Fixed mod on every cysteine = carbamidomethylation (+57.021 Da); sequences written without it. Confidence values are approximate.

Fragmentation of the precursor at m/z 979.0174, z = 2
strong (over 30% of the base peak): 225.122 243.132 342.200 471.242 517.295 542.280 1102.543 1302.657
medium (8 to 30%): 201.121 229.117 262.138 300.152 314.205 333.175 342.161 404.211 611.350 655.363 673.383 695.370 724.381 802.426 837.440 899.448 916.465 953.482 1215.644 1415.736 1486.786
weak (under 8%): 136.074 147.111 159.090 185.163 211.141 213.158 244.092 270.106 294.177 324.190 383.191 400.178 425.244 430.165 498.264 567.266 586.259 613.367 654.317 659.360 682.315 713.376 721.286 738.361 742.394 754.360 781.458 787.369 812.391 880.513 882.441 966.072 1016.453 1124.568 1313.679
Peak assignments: y1 +K = 147.11, y2 +D = 262.14, y3 +A = 333.18, y4 +A = 404.21, y5 +L = 517.30, y7 +GV = 673.38, y8 +E = 802.43, y9 +N = 916.47, y10 +W = 1102.54, y12 +SL = 1302.66, y13 +I = 1415.74, y14 +A = 1486.79, b2 +[+42.0106]-SL = 243.13, b3 +V = 342.20, b4 +E = 471.24, b5 +A = 542.28, b6 +I = 655.36, b7 +S = 742.39, y9-NH3 = 899.45, b2-H2O = 225.12, b3-H2O = 324.19, b7-H2O = 724.38, a3 = 314.21, LV-CO internal = 185.16, IS internal = 201.12, LV internal = 213.16, VE internal = 229.12, NE internal = 244.09, VEA internal = 300.15, NEGV internal = 400.18, imm W = 159.09
Putative peptide: [+42.0106]-SLVEAISLWNEGVLAADK (confident)
Formula: C88H141N21O29; Calculated mass: 1956.0204 Da; Mass error: -0.1 ppm; Explained intensity: 77%; Backbone bonds with an ion: 15 of 17; Neutral mass: 1956.020 Da

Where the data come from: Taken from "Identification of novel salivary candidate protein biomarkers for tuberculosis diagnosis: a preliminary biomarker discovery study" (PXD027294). Organism(s): Homo sapiens. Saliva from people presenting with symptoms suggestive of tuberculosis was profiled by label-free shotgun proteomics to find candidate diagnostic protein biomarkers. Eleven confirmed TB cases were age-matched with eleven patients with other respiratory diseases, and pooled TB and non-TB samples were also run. Salivary proteins methanol/chloroform precipitated, FASP trypsin digestion, C18 desalting; nanoLC C18 (60 min 6-40% acetonitrile gradient) on Q Exactive Orbitrap, top-10 data-dependent acquisition, positive mode. Recorded for this sample: material: saliva. Enzyme used for proteolysis: trypsin. Spectra from Q Exactive, fragmentation method HCD.